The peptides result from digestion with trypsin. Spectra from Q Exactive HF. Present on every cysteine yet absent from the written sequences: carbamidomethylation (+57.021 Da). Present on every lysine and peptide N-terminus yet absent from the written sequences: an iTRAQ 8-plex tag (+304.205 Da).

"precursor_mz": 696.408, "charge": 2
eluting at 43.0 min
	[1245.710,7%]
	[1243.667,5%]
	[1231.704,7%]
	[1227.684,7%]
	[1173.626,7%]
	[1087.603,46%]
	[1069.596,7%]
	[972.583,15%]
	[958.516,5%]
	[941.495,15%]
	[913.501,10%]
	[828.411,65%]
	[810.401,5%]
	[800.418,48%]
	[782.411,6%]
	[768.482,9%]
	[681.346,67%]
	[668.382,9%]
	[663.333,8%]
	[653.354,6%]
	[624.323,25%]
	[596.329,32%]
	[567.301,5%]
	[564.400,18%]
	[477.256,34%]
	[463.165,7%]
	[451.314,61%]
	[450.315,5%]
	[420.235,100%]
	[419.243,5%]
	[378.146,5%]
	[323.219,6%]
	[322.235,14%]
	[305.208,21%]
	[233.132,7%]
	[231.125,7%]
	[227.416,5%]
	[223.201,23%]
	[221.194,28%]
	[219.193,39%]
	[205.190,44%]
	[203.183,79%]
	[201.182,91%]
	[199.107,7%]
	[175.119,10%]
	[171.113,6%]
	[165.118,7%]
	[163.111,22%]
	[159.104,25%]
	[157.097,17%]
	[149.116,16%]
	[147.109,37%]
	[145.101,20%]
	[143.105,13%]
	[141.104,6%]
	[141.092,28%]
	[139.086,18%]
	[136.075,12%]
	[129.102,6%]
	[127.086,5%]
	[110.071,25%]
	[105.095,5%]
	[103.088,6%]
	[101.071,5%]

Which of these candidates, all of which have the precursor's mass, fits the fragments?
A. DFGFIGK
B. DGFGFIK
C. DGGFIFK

B = DGFGFIK. b and y ions matched: 7 for A, 10 for B and 6 for C.

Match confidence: firm, 99%
Matched peaks: {"cleaved tag": 305.21, "b1": 420.24, "y1": 451.31, "b2": 477.26, "y2": 564.40, "a3": 596.33, "b3": 624.32, "a4": 653.35, "b4-H2O": 663.33, "b4": 681.35, "y4": 768.48, "a5": 800.42, "b5-H2O": 810.40, "b5": 828.41, "a6": 913.50, "b6": 941.50, "y6": 972.58}